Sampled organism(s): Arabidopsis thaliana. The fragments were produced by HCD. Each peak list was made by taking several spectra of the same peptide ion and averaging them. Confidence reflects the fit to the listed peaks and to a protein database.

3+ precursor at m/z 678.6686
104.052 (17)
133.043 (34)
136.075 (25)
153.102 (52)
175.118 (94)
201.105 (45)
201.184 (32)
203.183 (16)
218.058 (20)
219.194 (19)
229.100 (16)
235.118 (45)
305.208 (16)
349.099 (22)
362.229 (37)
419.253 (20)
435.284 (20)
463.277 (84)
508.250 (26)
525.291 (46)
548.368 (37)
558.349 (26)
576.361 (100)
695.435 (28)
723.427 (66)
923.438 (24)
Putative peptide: [+304.2054]-GTLFPMC[+57.0215]GMNLAFDR
Certainty: 99%
Modified residues: an iTRAQ 8-plex tag on the N-terminus and carbamidomethylation on C7
Chemical formula: C82[13C]7H140N23[15N]O24S3
Matched intensity: 74%
Assignments: 576.361 = b3, 175.118 = y1, 463.277 = b2, 723.427 = b4, 201.105 = int. PM-CO, 362.229 = b1, 548.368 = a3, 133.043 = C(cam) immonium, 695.435 = a4, 508.250 = y4, 558.349 = b3-H2O, 923.438 = y8, 349.099 = int. MC[+57.0215]G, 435.284 = a2, 218.058 = int. C[+57.0215]G, 104.052 = M immonium, 305.208 = whole tag, 229.100 = int. PM